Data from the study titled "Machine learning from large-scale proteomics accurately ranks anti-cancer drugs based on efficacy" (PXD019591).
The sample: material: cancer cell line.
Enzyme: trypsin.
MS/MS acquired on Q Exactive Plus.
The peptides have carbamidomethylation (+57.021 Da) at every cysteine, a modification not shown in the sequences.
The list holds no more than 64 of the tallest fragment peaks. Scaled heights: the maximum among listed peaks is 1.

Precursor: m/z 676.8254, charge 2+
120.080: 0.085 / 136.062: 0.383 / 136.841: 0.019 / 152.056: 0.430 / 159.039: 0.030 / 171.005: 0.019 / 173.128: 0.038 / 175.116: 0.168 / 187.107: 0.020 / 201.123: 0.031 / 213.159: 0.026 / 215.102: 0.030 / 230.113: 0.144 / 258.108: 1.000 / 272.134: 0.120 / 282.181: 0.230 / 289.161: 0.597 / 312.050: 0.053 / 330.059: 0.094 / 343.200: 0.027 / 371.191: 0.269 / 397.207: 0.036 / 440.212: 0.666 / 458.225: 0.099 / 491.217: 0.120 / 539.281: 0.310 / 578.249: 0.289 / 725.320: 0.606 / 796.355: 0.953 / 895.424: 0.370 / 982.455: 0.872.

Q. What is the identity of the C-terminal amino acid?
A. Residue: arginine (R).

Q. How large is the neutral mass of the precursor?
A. With 1.00728 as the proton mass, (m/z − 1.00728) × 2 = 1351.636 Da.

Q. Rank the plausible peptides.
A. (carb)-DVLSVAFSSDNR
Match confidence: 0.90

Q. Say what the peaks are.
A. 258.108 is b2 | 796.355 is y7 | 982.455 is y9 | 440.212 is b4-H2O | 725.320 is y6 | 289.161 is y2 | 895.424 is y8 | 539.281 is b5-H2O | 578.249 is y5 | 371.191 is b3 | 175.116 is y1 | 230.113 is a2 | 272.134 is y2-NH3 | 491.217 is y4 | 458.225 is b4 | 120.080 is Imm-F | 173.128 is internal-LS-CO | 201.123 is internal-LS | 159.039 is b1 | 343.200 is a3 | 213.159 is internal-VL | 187.107 is internal-SV

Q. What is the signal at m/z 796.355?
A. The ion at m/z 796.355 is y7, corresponding to the last 7 residues (AFSSDNR), charge 1+.

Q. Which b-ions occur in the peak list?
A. b1, b2, b3 and b4.